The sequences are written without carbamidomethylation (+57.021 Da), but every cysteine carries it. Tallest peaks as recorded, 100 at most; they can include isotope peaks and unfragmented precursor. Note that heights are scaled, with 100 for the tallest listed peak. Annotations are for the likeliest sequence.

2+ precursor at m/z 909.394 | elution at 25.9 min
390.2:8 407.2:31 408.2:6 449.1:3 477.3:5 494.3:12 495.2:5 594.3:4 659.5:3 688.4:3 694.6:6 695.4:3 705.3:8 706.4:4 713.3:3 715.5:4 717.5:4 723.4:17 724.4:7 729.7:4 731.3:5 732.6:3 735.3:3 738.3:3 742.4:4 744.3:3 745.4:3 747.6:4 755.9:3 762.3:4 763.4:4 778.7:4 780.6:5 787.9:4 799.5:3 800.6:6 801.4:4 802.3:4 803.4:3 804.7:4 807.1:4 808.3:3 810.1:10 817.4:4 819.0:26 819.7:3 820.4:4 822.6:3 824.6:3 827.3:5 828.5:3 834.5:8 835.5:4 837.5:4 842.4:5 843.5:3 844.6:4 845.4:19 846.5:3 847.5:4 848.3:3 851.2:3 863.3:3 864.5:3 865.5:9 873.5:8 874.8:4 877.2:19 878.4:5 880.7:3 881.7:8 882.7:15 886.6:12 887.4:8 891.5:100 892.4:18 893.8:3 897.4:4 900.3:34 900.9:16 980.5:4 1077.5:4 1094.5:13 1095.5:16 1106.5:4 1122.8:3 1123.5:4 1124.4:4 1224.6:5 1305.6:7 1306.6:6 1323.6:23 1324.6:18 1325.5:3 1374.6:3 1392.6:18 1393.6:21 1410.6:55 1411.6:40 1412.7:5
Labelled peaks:
- 1095.5: y10
- 1224.6: y11
- 594.3: b5
- 723.4: b6
- 820.4: b7
- 1123.5: b10
- 1323.6: b12
- 1410.6: b13
- 819.0: b15²⁺
- 390.2: y3-H2O
- 477.3: y4-H2O
- 1077.5: y10-H2O
- 705.3: b6-H2O
- 1305.6: b12-H2O
- 1392.6: b13-H2O
- 900.3: precursor-H2O²⁺
- 706.4: b6-H2O M+1
- 724.4: b6 M+1
- 1306.6: b12-H2O M+1
- 1324.6: b12 M+1
- 1411.6: b13 M+1
Peptide call: EEHPTEPSSESLSPEY
Chance of being right: 0.90
Modified residues: none | Explained intensity: 36% | Cleavage: one end was not made by the enzyme

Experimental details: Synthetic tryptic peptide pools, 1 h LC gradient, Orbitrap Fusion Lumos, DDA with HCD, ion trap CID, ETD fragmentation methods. Sample conditions: run type: standard; material: synthetic tryptic peptide pool. Which fragmentation method? CID. Expect fragment mass errors of up to 0.5 m/z. The peptides are synthetic standards.